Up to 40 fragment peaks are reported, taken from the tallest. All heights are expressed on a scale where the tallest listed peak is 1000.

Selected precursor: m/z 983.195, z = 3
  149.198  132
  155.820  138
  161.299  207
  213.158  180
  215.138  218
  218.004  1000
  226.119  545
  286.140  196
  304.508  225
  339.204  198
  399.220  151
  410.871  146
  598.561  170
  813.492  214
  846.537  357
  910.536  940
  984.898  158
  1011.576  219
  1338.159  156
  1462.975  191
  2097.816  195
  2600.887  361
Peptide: DGLLGDILQDLNTETPQITPPPVM[Oxidation]ILK [tentative, 60%] / something else [tentative, 40%]
Precursor neutral mass: 2946.563 Da
Fragment annotation: 286.140 (b3); 399.220 (b4); 813.492 (y7); 846.537 (y8-CH4SO); 910.536 (y8); 1011.576 (y9)

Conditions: The sample under study is from Homo sapiens. The study tests a T2A self-cleaving peptide and a non-cleavable mutant as matched controls for TurboID proximity labeling, so that the protein of interest is present in both experimental and control setups. It is applied to find interactors of the glucocorticoid receptor and the SARS-CoV-2 nucleocapsid and NSP7 proteins in doxycycline-inducible human cells. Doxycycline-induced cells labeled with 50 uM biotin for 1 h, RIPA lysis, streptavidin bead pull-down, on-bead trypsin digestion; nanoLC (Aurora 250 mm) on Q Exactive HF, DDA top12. Sample details: material: cells; extract: streptavidin pull-down of biotinylated proteins. Digest: trypsin. Analysis was carried out on Q Exactive HF. Note that fragments of known charge are reported as if singly charged.